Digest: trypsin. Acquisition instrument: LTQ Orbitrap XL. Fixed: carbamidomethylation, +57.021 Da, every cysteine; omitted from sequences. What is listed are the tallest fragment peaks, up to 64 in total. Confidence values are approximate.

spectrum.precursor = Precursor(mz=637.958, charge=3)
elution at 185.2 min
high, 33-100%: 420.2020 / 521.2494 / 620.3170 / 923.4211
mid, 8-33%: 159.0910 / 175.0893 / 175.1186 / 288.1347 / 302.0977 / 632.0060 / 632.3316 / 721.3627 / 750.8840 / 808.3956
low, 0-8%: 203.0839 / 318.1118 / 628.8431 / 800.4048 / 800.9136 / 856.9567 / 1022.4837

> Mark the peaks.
{"175.1186": "y(1)", "420.2020": "y(4)", "521.2494": "y(5)", "620.3170": "y(6)", "721.3627": "y(7)", "808.3956": "y(8)", "923.4211": "y(9)", "1022.4837": "y(10)", "203.0839": "b(2)", "318.1118": "b(3)", "175.0893": "a(2)", "288.1347": "TW internal", "302.0977": "DEG internal", "159.0910": "immonium W"}

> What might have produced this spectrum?
AMDEGVTWVDSTVTGMGR
Estimated probability: 99%

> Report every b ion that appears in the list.
b2 and b3.

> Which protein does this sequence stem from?
Aldolase/synthase (PP_1791, Q88LY5), residues 212 to 229.

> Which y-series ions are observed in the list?
y1, y4, y5, y6, y7, y8, y9 and y10.

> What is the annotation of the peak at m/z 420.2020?
The peak at m/z 420.2020 is y(4): the last 4 residues (GMGR), charge 1+.